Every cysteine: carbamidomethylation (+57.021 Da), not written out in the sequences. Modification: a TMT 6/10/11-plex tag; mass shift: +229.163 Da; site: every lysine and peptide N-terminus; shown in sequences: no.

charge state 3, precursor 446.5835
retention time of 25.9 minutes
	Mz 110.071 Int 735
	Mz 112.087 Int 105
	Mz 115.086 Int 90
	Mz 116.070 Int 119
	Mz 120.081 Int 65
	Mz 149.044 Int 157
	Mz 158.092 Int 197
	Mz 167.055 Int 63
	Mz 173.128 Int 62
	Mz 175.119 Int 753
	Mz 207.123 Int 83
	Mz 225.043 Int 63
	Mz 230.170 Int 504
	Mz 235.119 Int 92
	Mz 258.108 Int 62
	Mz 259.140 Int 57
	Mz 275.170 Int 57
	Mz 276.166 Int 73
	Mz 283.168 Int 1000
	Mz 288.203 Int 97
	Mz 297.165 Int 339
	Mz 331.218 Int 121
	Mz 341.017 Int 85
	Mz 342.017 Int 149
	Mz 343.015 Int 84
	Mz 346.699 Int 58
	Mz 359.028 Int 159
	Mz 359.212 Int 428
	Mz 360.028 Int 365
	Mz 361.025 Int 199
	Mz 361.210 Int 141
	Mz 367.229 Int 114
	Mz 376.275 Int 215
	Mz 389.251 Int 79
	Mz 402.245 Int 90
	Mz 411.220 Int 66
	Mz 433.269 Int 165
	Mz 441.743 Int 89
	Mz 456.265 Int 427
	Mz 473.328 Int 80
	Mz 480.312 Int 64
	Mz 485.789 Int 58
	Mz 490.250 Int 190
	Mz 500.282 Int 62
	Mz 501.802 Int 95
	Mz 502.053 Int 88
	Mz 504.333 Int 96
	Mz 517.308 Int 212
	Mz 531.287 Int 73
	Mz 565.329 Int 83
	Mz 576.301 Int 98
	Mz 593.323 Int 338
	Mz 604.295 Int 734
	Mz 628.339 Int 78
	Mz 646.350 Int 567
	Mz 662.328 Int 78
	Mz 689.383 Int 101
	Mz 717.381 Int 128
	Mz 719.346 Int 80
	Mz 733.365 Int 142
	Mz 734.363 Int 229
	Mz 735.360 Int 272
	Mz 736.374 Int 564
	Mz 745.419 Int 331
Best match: EPHVEQITR [0.99]
Precursor mass error: -1.1 ppm | Protein match: Peroxynitrite isomerase THAP4 (Thap4, Q6P3Z3) | Residues: 525-533 | Taxon: Mus musculus
Fragment assignments:
	Mz 110.071 Int 735 immonium H
	Mz 112.087 Int 105 immonium R-NH3
	Mz 115.086 Int 90 ?
	Mz 116.070 Int 119 ?
	Mz 120.081 Int 65 ?
	Mz 149.044 Int 157 ?
	Mz 158.092 Int 197 y1-NH3
	Mz 167.055 Int 63 ?
	Mz 173.128 Int 62 ?
	Mz 175.119 Int 753 y1
	Mz 207.123 Int 83 internal PH-CO
	Mz 225.043 Int 63 ?
	Mz 230.170 Int 504 whole tag
	Mz 235.119 Int 92 internal PH
	Mz 258.108 Int 62 internal EQ
	Mz 259.140 Int 57 y2-NH3
	Mz 275.170 Int 57 ?
	Mz 276.166 Int 73 y2
	Mz 283.168 Int 1000 ?
	Mz 288.203 Int 97 ?
	Mz 297.165 Int 339 b3(2+)
	Mz 331.218 Int 121 a1
	Mz 341.017 Int 85 ?
	Mz 342.017 Int 149 ?
	Mz 343.015 Int 84 ?
	Mz 346.699 Int 58 b4(2+)
	Mz 359.028 Int 159 ?
	Mz 359.212 Int 428 b1
	Mz 360.028 Int 365 ?
	Mz 361.025 Int 199 ?
	Mz 361.210 Int 141 ?
	Mz 367.229 Int 114 ?
	Mz 376.275 Int 215 ?
	Mz 389.251 Int 79 y3
	Mz 402.245 Int 90 ?
	Mz 411.220 Int 66 b5(2+)
	Mz 433.269 Int 165 ?
	Mz 441.743 Int 89 y7(2+)
	Mz 456.265 Int 427 b2
	Mz 473.328 Int 80 ?
	Mz 480.312 Int 64 ?
	Mz 485.789 Int 58 ?
	Mz 490.250 Int 190 ?
	Mz 500.282 Int 62 y4-NH3
	Mz 501.802 Int 95 ?
	Mz 502.053 Int 88 ?
	Mz 504.333 Int 96 ?
	Mz 517.308 Int 212 y4
	Mz 531.287 Int 73 ?
	Mz 565.329 Int 83 a3
	Mz 576.301 Int 98 ?
	Mz 593.323 Int 338 b3
	Mz 604.295 Int 734 ?
	Mz 628.339 Int 78 y5-H2O
	Mz 646.350 Int 567 y5
	Mz 662.328 Int 78 ?
	Mz 689.383 Int 101 ?
	Mz 717.381 Int 128 ?
	Mz 719.346 Int 80 ?
	Mz 733.365 Int 142 ?
	Mz 734.363 Int 229 ?
	Mz 735.360 Int 272 ?
	Mz 736.374 Int 564 ?
	Mz 745.419 Int 331 y6

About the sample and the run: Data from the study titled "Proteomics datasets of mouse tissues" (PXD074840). Sampled organism(s): Mus musculus. Tissue lysis in RIPA, acetone precipitation, trypsin digestion, TMT11plex labelling, ZIC-HILIC glycopeptide enrichment; Vanquish Neo nanoLC, Orbitrap Exploris 240, DDA stepped HCD. Protease: trypsin. Peptides were fragmented with HCD and the spectra were recorded on Orbitrap Exploris 240.